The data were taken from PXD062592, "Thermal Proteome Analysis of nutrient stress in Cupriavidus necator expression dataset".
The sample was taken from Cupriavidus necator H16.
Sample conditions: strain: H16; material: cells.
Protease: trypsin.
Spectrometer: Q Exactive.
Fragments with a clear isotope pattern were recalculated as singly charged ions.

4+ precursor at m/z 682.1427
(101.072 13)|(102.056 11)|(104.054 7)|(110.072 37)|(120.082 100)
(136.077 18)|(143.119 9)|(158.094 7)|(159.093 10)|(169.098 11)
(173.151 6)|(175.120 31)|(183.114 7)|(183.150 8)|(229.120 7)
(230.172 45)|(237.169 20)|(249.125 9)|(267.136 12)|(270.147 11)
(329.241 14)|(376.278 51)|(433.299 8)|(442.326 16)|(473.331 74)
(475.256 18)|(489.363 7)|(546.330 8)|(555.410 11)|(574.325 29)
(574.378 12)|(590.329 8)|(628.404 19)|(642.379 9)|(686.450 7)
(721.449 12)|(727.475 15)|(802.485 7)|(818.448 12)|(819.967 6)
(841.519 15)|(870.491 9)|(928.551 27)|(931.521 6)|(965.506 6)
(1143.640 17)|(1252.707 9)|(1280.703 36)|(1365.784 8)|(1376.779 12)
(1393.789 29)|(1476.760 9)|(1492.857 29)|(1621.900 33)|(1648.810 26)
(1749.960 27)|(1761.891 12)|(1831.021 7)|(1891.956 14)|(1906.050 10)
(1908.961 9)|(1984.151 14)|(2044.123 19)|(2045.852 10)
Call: (tmt)-VLLMANGSQHLVEQVGVFTPK(tmt) [firm]
Calculated mass: 2724.5402 Da | Mass error: +0.5 ppm | Matched intensity: 60% | Bond coverage: 16 of 20 | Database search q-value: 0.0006 | Protein match: Elongation factor 4 (lepA, Q0K8N0) | Organism: Cupriavidus necator
Fragment assignments: 120.082 F immonium | 473.331 y2 | 376.278 y1 | 230.172 whole tag | 110.072 H immonium | 1280.703 b10 | 1621.900 b13 | 1393.789 b11 | 1492.857 b12 | 928.551 b7 | 1749.960 b14 | 237.169 y2 2+ | 1143.640 b9 | 442.326 b2 | 329.241 b1 | 101.072 Q immonium | 574.378 y3 | 721.449 y4 | 555.410 b3 | 102.056 E immonium | 1906.050 b16 | 1252.707 a10 | 249.125 int. FT | 229.120 int. VE | 104.054 M immonium | 1831.021 b15-H2O | 686.450 b4